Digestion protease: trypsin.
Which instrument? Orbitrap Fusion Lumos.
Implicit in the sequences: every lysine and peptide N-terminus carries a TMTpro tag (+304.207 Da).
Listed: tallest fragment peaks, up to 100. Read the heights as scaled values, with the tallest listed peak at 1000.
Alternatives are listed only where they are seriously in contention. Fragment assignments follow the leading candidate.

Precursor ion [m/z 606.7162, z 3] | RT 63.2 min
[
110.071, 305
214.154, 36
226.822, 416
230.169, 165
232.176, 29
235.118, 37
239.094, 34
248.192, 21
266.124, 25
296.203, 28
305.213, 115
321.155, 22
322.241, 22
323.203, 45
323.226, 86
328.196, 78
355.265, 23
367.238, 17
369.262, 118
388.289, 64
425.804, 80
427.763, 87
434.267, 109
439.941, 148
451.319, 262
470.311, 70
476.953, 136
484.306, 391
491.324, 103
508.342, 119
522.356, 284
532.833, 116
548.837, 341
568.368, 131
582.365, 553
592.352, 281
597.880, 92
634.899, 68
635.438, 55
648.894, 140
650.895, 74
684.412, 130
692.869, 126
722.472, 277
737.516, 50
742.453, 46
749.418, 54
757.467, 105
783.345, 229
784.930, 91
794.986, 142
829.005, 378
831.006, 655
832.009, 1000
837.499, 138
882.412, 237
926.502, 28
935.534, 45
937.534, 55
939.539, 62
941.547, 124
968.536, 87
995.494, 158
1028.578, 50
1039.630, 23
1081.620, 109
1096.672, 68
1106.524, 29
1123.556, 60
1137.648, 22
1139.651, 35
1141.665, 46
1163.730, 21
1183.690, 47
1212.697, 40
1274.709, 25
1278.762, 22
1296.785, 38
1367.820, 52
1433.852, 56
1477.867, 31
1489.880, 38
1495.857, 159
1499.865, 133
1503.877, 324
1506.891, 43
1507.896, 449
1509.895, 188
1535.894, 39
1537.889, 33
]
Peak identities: [(451.319, "y1"), (522.356, "y2"), (635.438, "y3"), (722.472, "y4"), (837.499, "y5"), (968.536, "y6"), (1081.620, "y7"), (737.516, "b1"), (369.262, "b1 2+"), (425.804, "b2 2+"), (491.324, "b3 2+"), (1096.672, "b4"), (548.837, "b4 2+"), (1183.690, "b5"), (592.352, "b5 2+"), (1296.785, "b6"), (648.894, "b6 2+"), (1367.820, "b7"), (684.412, "b7 2+"), (1278.762, "b6-H2O"), (305.213, "cleaved tag")]
ID: KLMDSIAK
Confidence: near certain, 99%
Mods: only the fixed ones
Chemical formula: C63[13C]21H147N13[15N]6O21S
Share of listed intensity explained: 24%
Cleavages seen: 7 of 7
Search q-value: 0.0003